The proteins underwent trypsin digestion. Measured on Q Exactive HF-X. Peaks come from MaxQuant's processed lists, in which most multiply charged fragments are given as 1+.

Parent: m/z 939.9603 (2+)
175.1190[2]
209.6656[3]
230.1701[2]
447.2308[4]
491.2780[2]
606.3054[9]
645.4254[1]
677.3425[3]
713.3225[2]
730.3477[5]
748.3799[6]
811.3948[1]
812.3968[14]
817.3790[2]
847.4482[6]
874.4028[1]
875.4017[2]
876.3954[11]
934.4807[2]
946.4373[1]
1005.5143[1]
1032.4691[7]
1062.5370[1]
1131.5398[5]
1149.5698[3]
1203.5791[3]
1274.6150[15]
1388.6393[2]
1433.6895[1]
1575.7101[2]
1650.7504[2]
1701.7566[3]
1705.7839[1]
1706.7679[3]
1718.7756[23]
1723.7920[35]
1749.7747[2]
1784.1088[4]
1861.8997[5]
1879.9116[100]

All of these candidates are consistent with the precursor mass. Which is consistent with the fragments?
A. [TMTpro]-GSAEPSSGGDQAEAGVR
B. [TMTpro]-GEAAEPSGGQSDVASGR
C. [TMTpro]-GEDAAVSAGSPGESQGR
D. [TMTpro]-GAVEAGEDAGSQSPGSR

The answer is [TMTpro]-GEDAAVSAGSPGESQGR, option C.

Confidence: 99%
Fragment ions:
- y1 +R, 175.1190
- y4 +SQG, 447.2308
- y7 +PGE, 730.3477
- y8 +S, 817.3790
- y9 +G, 874.4028
- y11 +SA, 1032.4691
- y12 +V, 1131.5398
- y15 +DAA, 1388.6393
- b2 +[TMTpro]-GE, 491.2780
- b3 +D, 606.3054
- b4 +A, 677.3425
- b5 +A, 748.3799
- b6 +V, 847.4482
- b7 +S, 934.4807
- b8 +A, 1005.5143
- b9 +G, 1062.5370
- b10 +S, 1149.5698
- y7-NH3, 713.3225